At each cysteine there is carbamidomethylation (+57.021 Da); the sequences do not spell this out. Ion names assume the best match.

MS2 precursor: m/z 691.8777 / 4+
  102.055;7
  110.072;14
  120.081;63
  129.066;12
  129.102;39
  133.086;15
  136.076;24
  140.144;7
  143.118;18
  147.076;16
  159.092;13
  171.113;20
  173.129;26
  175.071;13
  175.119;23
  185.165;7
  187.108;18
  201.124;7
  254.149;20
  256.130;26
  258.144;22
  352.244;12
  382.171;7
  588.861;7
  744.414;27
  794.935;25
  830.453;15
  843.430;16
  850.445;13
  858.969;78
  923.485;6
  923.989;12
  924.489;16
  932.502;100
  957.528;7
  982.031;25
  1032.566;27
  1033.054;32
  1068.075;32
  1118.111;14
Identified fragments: 175.119: y1 +R, 957.528: y8, 744.414: y13²⁺, 794.935: y14²⁺ +T, 830.453: y15²⁺ +A, 858.969: y16²⁺ +G, 932.502: y17²⁺ +F, 982.031: y18²⁺ +V, 1032.566: y19²⁺ +T, 1068.075: y20²⁺ +A, 175.071: b2 +SS, 850.445: y16-NH3²⁺, 923.485: y17-H2O²⁺, 923.989: y17-NH3²⁺, 256.130: b3-H2O, 147.076: a2, 129.066: int(GA), 143.118: int(GI-CO), 171.113: int(GI), 173.129: int(TV-CO), 187.108: int(SV), 201.124: int(TV), 258.144: int(SGI), 110.072: imm. H, 120.081: imm. F, 136.076: imm. Y, 924.489: y17-NH3²⁺ isotope
Sequences that fit:
* SSVSGIVATVFGATGFLGRYVVNHLGR	90%
Modified residues: none
Molecular formula: C125H198N36O35
Theoretical neutral mass: 2763.4820 Da
Mass error: -0.1 ppm
Explained intensity: 78%
Backbone bonds with an ion: 11 of 26
Protein match: NADH dehydrogenase [ubiquinone] 1 alpha subcomplex subunit 9, mitochondrial (NDUFA9, Q16795)
Location: 49-75

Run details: The sample is from Homo sapiens. Protease used: trypsin. Precursors were fragmented using HCD.